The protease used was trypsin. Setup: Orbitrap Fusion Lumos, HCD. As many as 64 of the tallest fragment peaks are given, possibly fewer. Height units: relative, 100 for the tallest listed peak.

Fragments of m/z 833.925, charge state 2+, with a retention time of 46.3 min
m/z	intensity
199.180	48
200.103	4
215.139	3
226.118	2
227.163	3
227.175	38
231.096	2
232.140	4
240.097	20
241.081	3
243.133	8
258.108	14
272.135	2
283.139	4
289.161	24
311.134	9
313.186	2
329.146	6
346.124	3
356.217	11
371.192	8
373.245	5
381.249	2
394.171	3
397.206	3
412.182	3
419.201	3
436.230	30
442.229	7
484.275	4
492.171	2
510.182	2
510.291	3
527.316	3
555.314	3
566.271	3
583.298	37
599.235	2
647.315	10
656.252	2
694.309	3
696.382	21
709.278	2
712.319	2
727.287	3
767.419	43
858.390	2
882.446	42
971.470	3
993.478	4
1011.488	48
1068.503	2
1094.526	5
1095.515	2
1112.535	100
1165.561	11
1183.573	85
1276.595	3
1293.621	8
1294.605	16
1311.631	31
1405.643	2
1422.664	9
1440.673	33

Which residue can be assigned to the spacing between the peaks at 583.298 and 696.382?
Spacing 113.084 -> leucine or isoleucine (L/I), residue mass 113.084.

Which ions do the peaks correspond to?
y2 +GR (232.140), y3 +G (289.161), y4 +F (436.230), y5 +F (583.298), y6 +L (696.382), y7 +A (767.419), y8 +D (882.446), y9 +E (1011.488), y10 +T (1112.535), y11 +A (1183.573), y12 +Q (1311.631), y13 +E (1440.673), b2 +LL (227.175), b3 +E (356.217), b4 +Q (484.275), b5 +A (555.314), b9 (971.470), y3-NH3 (272.135), y4-NH3 (419.201), y5-NH3 (566.271), y9-H2O (993.478), y10-H2O (1094.526), y10-NH3 (1095.515), y11-H2O (1165.561), y12-H2O (1293.621), y12-NH3 (1294.605), y12-H2O 2+ (647.315), y13-H2O (1422.664), a2 (199.180), a5 (527.316), int(QA) (200.103), int(LE-CO) (215.139), int(TE) (231.096), int(EQ-H2O) (240.097), int(LE) (243.133), int(EQ) (258.108), int(EQA-H2O) (311.134), int(EQA) (329.146), int(TED) (346.124), int(LEQ) (371.192), int(LEQA) (442.229)

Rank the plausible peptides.
LLEQATEDALFFGGR - secure

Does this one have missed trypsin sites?
There are none.